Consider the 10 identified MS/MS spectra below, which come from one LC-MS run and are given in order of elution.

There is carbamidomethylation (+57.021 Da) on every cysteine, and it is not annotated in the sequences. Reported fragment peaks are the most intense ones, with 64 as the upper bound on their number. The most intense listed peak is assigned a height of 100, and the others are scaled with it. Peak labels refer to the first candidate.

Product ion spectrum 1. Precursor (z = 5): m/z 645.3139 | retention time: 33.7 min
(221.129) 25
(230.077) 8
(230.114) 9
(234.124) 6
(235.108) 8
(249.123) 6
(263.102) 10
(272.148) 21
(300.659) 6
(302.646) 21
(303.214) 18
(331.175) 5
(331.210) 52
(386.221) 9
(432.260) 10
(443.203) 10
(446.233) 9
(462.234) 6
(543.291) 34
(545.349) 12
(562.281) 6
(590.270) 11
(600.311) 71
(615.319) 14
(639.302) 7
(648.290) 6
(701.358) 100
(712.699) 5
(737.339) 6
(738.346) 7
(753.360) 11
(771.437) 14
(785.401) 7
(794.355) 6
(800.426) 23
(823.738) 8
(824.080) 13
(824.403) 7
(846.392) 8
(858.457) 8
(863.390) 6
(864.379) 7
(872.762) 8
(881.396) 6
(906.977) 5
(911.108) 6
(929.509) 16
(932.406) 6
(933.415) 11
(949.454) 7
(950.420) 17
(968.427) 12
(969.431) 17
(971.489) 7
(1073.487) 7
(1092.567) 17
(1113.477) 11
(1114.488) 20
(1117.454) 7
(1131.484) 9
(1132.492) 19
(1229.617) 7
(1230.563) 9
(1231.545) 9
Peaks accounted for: 303.214 (y2 +KR), 432.260 (y3 +E), 545.349 (y4 +I), 771.437 (y6 +PE), 386.221 (y6^2), 858.457 (y7 +S), 929.509 (y8 +A), 1092.567 (y9 +Y), 1229.617 (y10 +H), 615.319 (y10^2), 906.977 (y15^2), 971.489 (y16^2 +E), 712.699 (y18^3 +GH), 785.401 (y20^3 +AF), 823.738 (y21^3 +D), 872.762 (y22^3 +F), 230.114 (b3 +AGT), 824.080 (y21^3 iso1)
Match: AGTFDNFDAFGHELVENKHYASPEIEKR via the M+1 peak
Probability: 0.95
Chemical formula: C144H209N39O46
Organism: Echinococcus multilocularis
Residues whose order the peaks leave open: A1-T3, F4-N6, A9-F10, G11-H12, L14-K18, P23-E24, K27-R28

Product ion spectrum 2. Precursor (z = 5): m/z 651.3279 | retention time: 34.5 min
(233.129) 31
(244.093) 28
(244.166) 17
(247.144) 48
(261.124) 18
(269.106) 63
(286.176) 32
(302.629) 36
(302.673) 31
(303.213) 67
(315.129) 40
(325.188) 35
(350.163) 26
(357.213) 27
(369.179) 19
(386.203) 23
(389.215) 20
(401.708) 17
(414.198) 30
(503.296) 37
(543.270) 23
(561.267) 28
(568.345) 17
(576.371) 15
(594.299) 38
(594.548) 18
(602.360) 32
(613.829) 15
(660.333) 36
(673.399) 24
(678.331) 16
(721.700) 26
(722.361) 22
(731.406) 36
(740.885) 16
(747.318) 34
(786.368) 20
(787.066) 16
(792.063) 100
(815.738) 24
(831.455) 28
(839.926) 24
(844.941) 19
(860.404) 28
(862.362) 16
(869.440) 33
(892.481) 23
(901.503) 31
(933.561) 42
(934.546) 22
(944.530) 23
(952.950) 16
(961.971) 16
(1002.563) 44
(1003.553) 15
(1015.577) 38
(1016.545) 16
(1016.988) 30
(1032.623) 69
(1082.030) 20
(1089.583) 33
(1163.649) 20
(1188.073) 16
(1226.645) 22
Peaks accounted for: 303.213 (y2 +KR), 503.296 (y4 +AE), 602.360 (y5 +V), 731.406 (y6 +E), 901.503 (y8 +GL), 1002.563 (y9 +T), 1089.583 (y10 +S), 1226.645 (y11 +H), 613.829 (y11^2), 839.926 (y15^2), 721.700 (y19^3), 792.063 (y21^3 +PN), 815.738 (y22^3 +A), 315.129 (b4), 414.198 (b5 +V), 561.267 (b6 +F), 660.333 (b7 +V), 1082.030 (b20^2), 952.950 (y17-NH3^2), 1016.988 (y18-NH3^2), 386.203 (a5), 244.093 (int GAD), 325.188 (int PNI)
Match: AGADVFVFAPNIQQDHVTDHSTGLEVAEKR via the M+1 peak
Probability: 0.85
Alternative assignments: AGADVFVFAPN(deam)IQQDHVTDHSTGLEVAEKR [0.10]
The 1 Da shift has two readings: isotope or deamidation.
Chemical formula: C142H219N41O47
Organism: Echinococcus multilocularis
Residues whose order the peaks leave open: A1-D4, P10-N11, I12-D15, H16-D19, G23-L24, A27-E28, K29-R30

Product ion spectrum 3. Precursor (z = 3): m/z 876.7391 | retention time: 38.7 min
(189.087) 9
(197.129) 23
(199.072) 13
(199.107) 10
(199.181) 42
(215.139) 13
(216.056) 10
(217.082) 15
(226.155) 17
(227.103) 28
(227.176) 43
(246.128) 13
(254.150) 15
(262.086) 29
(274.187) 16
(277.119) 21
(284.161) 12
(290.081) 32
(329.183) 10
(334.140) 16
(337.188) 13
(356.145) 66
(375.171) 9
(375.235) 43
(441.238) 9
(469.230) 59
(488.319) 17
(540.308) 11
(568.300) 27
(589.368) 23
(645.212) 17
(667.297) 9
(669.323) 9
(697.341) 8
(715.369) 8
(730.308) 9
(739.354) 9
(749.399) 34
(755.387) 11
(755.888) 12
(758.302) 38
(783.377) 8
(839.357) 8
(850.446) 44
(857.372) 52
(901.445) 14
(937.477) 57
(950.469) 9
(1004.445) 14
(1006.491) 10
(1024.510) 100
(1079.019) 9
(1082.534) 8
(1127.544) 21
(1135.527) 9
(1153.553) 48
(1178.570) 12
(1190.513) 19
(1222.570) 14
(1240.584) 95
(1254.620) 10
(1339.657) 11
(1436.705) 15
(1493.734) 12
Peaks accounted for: 274.187 (y2 +VR), 375.235 (y3 +T), 488.319 (y4 +L), 589.368 (y5 +T), 749.399 (y6 +C), 850.446 (y7 +T), 937.477 (y8 +S), 1024.510 (y9 +S), 1153.553 (y10 +E), 1240.584 (y11 +S), 1339.657 (y12 +V), 1436.705 (y13 +P), 1493.734 (y14 +G), 290.081 (b2 +CE), 758.302 (b6), 857.372 (b7 +V), 1004.445 (b8 +F), 1190.513 (b10 +EG), 1006.491 (y9-H2O), 1222.570 (y11-H2O), 839.357 (b7-H2O), 262.086 (a2), 730.308 (a6), 189.087 (int ST), 197.129 (int PV), 199.072 (int SE-H2O), 199.107 (int EP-CO), 215.139 (int TL), 217.082 (int SE), 227.103 (int EP), 254.150 (int GPV), 277.119 (int FE), 284.161 (int PVS), 334.140 (int FEG), 356.145 (int EPE), 375.171 (int CTL), 469.230 (int PEEL), 568.300 (int PEELV), 715.369 (int PEELVF)
Match: CEPEELVFEGPVSESSTCTLTVR via the M+2 peak
Probability: 0.99
Chemical formula: C110H176N28O42S2
Organism: Echinococcus multilocularis
Residues whose order the peaks leave open: C1-E2, P3-L6, V22-R23

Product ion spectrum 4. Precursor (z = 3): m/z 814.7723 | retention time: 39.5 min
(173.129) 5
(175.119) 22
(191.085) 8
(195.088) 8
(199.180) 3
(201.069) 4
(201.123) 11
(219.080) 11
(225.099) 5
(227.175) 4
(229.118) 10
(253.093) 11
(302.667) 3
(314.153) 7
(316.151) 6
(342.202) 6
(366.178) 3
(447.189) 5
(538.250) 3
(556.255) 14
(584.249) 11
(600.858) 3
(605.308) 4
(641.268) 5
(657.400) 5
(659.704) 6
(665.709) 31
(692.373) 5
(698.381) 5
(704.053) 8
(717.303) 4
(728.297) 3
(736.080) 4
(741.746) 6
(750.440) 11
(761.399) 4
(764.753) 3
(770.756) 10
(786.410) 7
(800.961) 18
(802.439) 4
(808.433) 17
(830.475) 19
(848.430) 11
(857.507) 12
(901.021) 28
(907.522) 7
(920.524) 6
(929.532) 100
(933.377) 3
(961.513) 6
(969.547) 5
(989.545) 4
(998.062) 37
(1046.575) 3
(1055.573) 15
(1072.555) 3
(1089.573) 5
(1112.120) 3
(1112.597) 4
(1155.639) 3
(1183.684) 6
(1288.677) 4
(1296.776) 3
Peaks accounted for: 175.119 (y1 +R), 830.475 (y8), 600.858 (y11^2 +TIR), 657.400 (y12^2 +L), 750.440 (y13^2 +W), 800.961 (y14^2 +T), 857.507 (y15^2 +L), 901.021 (y16^2 +S), 929.532 (y17^2 +G), 998.062 (y18^2 +H), 1055.573 (y19^2 +D), 704.053 (y19^3), 1112.120 (y20^2 +L), 741.746 (y20^3), 1155.639 (y21^2 +S), 770.756 (y21^3), 219.080 (b2 +MS), 447.189 (b4 +LD), 584.249 (b5 +H), 641.268 (b6 +G), 728.297 (b7 +S), 969.547 (y9-NH3), 1183.684 (y11-NH3), 1296.776 (y12-NH3), 920.524 (y17-H2O^2), 989.545 (y18-NH3^2), 1046.575 (y19-H2O^2), 201.069 (b2-H2O), 314.153 (b3-H2O), 191.085 (a2), 556.255 (a5), 808.433 (precursor-H2O^3), 173.129 (int SL-CO), 195.088 (int HG), 201.123 (int SL), 225.099 (int DH-CO), 229.118 (int LD), 253.093 (int DH), 316.151 (int SLD), 366.178 (int LDH)
Match: MSLDHGSLTWLTIRPTGTVSLR via the M+1 peak
Probability: 0.99
Chemical formula: C107H177N31O32S
Organism: Echinococcus multilocularis
Residues whose order the peaks leave open: T12-R14, P15-L21

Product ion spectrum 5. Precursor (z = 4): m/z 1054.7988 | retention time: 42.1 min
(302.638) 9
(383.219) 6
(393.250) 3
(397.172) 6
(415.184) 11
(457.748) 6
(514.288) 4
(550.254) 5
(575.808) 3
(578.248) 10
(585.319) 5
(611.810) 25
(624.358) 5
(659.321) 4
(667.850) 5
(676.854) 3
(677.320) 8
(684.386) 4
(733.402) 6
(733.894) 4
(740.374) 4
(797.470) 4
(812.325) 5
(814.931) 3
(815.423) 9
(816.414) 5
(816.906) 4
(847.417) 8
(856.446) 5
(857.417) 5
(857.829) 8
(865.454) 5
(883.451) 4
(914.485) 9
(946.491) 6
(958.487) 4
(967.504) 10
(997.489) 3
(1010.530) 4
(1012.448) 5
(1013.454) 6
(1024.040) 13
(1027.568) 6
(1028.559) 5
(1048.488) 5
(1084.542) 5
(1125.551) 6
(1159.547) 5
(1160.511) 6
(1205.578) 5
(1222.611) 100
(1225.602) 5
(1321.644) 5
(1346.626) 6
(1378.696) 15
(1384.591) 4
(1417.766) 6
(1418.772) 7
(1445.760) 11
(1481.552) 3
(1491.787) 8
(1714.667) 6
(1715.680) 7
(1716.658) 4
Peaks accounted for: 383.219 (y3 +HAR), 624.358 (y5 +QL), 883.451 (y7 +CV), 997.489 (y8 +N), 1125.551 (y10 +AG), 1222.611 (y11 +P), 611.810 (y11^2), 1378.696 (y13 +GV), 1491.787 (y14 +L), 1084.542 (y20^2), 585.319 (b5), 684.386 (b6 +V), 797.470 (b7 +I), 575.808 (b10^2 +THD), 676.854 (b12^2 +TT), 733.402 (b13^2 +L), 814.931 (b14^2 +Y), 865.454 (b15^2 +T), 967.504 (b17^2 +FG), 1024.040 (b18^2 +L), 1205.578 (y11-NH3), 667.850 (b12-H2O^2), 856.446 (b15-H2O^2), 958.487 (b17-H2O^2), 415.184 (int PSTE), 578.248 (int PSTEY)
Match: LVDKEVITHDTTLYTFGLPSTEYVLGVPAGNCVQLHAR via the M+2 peak
Probability: 0.90
Chemical formula: C189H297N49O58S
Organism: Echinococcus multilocularis
Residues whose order the peaks leave open: L1-E5, T8-D10, F16-G17, P19-V24, G26-V27, A29-G30, C32-V33, Q34-L35, H36-R38

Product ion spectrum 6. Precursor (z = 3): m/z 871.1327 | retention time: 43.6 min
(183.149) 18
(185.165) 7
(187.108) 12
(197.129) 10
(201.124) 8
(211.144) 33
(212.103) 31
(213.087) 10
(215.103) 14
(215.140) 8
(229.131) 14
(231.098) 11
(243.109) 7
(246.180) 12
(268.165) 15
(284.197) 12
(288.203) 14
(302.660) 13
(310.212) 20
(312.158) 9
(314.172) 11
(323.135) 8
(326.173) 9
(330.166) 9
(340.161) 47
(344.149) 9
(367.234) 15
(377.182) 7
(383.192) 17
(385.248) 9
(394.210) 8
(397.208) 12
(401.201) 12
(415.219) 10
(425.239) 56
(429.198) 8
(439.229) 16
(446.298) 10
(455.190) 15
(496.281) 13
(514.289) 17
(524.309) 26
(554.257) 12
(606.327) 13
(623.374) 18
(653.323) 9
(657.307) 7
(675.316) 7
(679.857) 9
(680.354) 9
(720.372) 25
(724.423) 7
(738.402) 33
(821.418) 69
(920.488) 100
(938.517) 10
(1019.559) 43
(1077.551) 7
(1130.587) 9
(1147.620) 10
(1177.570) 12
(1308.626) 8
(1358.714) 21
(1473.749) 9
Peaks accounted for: 246.180 (y2 +VK), 446.298 (y4 +SL), 606.327 (y5 +C), 720.372 (y6 +N), 821.418 (y7 +T), 920.488 (y8 +V), 1019.559 (y9 +V), 1147.620 (y10 +Q), 1358.714 (y12 +PN), 679.857 (y12^2), 1473.749 (y13 +D), 284.197 (b3 +VAL), 385.248 (b4 +T), 514.289 (b5 +E), 724.423 (b7 +PL), 938.517 (b9 +VD), 215.140 (y4-NH3^2), 1130.587 (y10-NH3), 367.234 (b4-H2O), 496.281 (b5-H2O), 310.212 (int PLV), 312.158 (int VDP), 314.172 (int VDV), 340.161 (int PNQ), 415.219 (int ALTE), 425.239 (int PLVD), 429.198 (int DVVD), 439.229 (int PNQV), 455.190 (int DPNQ), 524.309 (int PLVDV), 623.374 (int PLVDVV), 680.354 (y12^2 iso1)
Match: VALTEPLVDVVDPNQVVTNCSLVK via the M+2 peak
Probability: 0.99
Chemical formula: C114H193N29O38S
Organism: Echinococcus multilocularis
Residues whose order the peaks leave open: V1-L3, P6-L7, V8-D9, P13-N14, S21-L22, V23-K24

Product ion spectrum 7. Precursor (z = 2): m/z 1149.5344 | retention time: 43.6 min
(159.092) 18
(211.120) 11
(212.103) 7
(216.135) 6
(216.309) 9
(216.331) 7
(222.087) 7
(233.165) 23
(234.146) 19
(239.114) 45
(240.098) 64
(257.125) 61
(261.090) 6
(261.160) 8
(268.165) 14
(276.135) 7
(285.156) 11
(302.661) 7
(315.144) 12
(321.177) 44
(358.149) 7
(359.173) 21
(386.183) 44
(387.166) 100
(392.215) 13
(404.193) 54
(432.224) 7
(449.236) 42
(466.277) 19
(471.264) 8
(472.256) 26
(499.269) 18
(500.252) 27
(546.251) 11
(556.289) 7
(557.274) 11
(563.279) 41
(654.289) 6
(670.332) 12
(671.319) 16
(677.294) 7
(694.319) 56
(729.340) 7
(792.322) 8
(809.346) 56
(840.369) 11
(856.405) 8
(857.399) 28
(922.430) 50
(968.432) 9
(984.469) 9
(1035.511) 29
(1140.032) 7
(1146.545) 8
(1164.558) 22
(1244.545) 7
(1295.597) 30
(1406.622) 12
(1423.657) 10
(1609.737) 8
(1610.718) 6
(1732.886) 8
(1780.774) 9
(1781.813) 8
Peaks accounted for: 234.146 (y2 +SK), 321.177 (y3 +S), 392.215 (y4 +A), 449.236 (y5 +G), 563.279 (y6 +N), 694.319 (y7 +M), 809.346 (y8 +D), 922.430 (y9 +L), 1035.511 (y10 +I), 1164.558 (y11 +E), 1295.597 (y12 +M), 1423.657 (y13 +Q), 1609.737 (y14 +W), 257.125 (b2 +QQ), 404.193 (b3 +F), 216.135 (y2-H2O), 546.251 (y6-NH3), 677.294 (y7-NH3), 792.322 (y8-NH3), 1146.545 (y11-H2O), 1406.622 (y13-NH3), 239.114 (b2-H2O), 240.098 (b2-NH3), 386.183 (b3-H2O), 387.166 (b3-NH3), 499.269 (b4-H2O), 500.252 (b4-NH3), 556.289 (b5-H2O), 557.274 (b5-NH3), 670.332 (b6-H2O), 671.319 (b6-NH3), 856.405 (b7-H2O), 857.399 (b7-NH3), 984.469 (b8-H2O), 1244.545 (b10-H2O), 1140.032 (precursor-H2O^2), 233.165 (int FI-CO), 261.090 (int ME), 261.160 (int FI), 276.135 (int QF), 285.156 (int IGN), 315.144 (int WQ), 358.149 (int GNW), 432.224 (int FIGN), 159.092 (imm W)
Match: QQFIGNWQMEILDMNGASSK via the M+1 peak
Probability: 0.99
Chemical formula: C99H153N27O32S2
Organism: Echinococcus multilocularis
Residues whose order the peaks leave open: I4-N6, S19-K20

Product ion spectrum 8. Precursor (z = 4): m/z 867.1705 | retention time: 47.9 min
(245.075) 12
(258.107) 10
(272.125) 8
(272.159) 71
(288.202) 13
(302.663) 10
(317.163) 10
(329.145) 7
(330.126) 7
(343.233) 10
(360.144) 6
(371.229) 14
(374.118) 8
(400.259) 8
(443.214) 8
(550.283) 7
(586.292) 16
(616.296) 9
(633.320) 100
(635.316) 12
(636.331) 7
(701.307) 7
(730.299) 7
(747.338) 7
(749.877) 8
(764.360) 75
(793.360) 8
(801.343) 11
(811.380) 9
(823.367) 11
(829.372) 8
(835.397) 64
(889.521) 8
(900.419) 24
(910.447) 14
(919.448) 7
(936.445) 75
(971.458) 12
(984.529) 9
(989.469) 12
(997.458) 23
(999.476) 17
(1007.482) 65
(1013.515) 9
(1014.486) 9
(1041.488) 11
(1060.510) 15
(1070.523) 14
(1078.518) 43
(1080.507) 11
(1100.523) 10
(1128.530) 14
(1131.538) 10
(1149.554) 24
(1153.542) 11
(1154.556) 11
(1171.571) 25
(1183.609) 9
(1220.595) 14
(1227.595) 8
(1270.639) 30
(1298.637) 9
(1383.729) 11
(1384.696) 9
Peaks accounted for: 633.320 (y5), 317.163 (y5^2), 764.360 (y6 +M), 835.397 (y7 +A), 936.445 (y8 +T), 1007.482 (y9 +A), 1078.518 (y10 +A), 1149.554 (y11 +A), 1220.595 (y12 +A), 272.159 (b3 +SLA), 371.229 (b4 +V), 616.296 (y5-NH3), 747.338 (y6-NH3), 989.469 (y9-H2O), 1060.510 (y10-H2O), 1131.538 (y11-H2O), 343.233 (a4), 245.075 (int DE), 258.107 (int EGA), 272.125 (int AEA), 329.145 (int GAEA), 330.126 (int DVD), 374.118 (int DEE), 443.214 (int IDVD)
Match: SLAVSDVYH(ox)QAVIDVDEEGAEAAAATAMPMMVR via the M+2 peak
Probability: 0.90
Chemical formula: C146H235N39O52S3
Residues whose order the peaks leave open: S1-A3, S5-E21, P29-R33

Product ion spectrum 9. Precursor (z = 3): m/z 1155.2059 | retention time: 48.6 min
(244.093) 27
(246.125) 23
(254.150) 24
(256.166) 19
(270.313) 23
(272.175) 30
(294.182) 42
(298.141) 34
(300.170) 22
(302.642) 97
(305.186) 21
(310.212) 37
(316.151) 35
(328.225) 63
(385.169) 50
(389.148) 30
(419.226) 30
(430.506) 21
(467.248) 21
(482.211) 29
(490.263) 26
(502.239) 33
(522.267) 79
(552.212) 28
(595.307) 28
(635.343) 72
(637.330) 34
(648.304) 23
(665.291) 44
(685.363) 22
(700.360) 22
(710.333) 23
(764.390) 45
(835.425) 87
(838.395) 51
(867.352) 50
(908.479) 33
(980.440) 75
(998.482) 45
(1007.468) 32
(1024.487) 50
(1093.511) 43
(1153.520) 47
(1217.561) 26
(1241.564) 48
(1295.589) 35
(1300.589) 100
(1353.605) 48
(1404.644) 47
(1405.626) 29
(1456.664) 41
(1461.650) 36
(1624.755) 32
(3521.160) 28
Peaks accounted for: 294.182 (y2 +FK), 522.267 (y4 +NN), 635.343 (y5 +L), 764.390 (y6 +E), 835.425 (y7 +A), 998.482 (y8 +Y), 1241.564 (y10 +DQ), 1404.644 (y11 +Y), 1461.650 (y12 +G), 256.166 (b3 +IAA), 298.141 (int SDL-H2O), 316.151 (int SDL), 389.148 (int DCL)
Match: IAADM(ox)YSDLLSDCLGVATSGYDQYAELNNFK via the M+3 peak
Probability: 0.90
Chemical formula: C150H226N36O54S2
Organism: Echinococcus multilocularis
Residues whose order the peaks leave open: I1-A3, D4-S19, D22-Q23, F30-K31

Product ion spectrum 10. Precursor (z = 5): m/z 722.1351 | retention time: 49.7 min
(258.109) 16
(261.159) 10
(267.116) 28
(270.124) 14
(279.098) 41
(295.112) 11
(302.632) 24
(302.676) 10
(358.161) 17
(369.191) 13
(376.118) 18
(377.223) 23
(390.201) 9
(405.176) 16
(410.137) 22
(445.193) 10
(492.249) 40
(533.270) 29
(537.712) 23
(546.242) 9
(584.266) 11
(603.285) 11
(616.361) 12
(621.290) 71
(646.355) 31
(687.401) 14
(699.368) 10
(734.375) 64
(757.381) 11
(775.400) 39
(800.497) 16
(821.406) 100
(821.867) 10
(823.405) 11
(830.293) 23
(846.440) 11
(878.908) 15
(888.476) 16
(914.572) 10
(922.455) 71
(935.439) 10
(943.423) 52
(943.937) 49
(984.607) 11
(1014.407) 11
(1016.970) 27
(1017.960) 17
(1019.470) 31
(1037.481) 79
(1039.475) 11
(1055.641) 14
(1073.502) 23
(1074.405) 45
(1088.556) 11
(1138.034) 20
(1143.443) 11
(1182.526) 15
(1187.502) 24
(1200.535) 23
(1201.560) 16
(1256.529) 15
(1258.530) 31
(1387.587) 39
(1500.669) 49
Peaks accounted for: 377.223 (y3 +MVK), 492.249 (y4 +D), 621.290 (y5 +E), 734.375 (y6 +L), 821.406 (y7 +S), 922.455 (y8 +T), 1037.481 (y9 +D), 1200.535 (y10 +Y), 584.266 (b5), 1074.405 (b9), 537.712 (b9^2), 1187.502 (b10 +L), 1258.530 (b11 +A), 1387.587 (b12 +E), 1500.669 (b13 +I), 878.908 (b15^2 +KQ), 943.423 (b16^2 +E), 1016.970 (b17^2 +F), 1073.502 (b18^2 +L), 1138.034 (b19^2 +E), 603.285 (y5-H2O), 302.632 (y5-NH3^2), 1019.470 (y9-H2O), 1182.526 (y10-H2O), 1201.560 (y20-NH3^2), 358.161 (b3-H2O), 258.109 (int QE), 261.159 (int FL), 267.116 (int MY-CO), 279.098 (int YD), 295.112 (int MY), 376.118 (int EDM), 390.201 (int EFL), 405.176 (int QEF), 410.137 (int MYD), 445.193 (int SLED), 533.270 (int KQEF)
Match: MIMAHCNTDLAEIKQEFLEMYDTSLEDMVK via the M+1 peak
Probability: 0.99
Chemical formula: C154H245N37O52S5
Organism: Echinococcus multilocularis
Residues whose order the peaks leave open: M1-H5, C6-D9, K14-Q15, M28-K30

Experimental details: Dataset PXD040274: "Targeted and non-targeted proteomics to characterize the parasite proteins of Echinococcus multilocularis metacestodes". Sample species: Echinococcus multilocularis. The sample: material: metacestode vesicle tissue; method: nanoLC C18, Q Exactive, data-dependent label-free. Protein cleavage by trypsin. Fragmentation = HCD.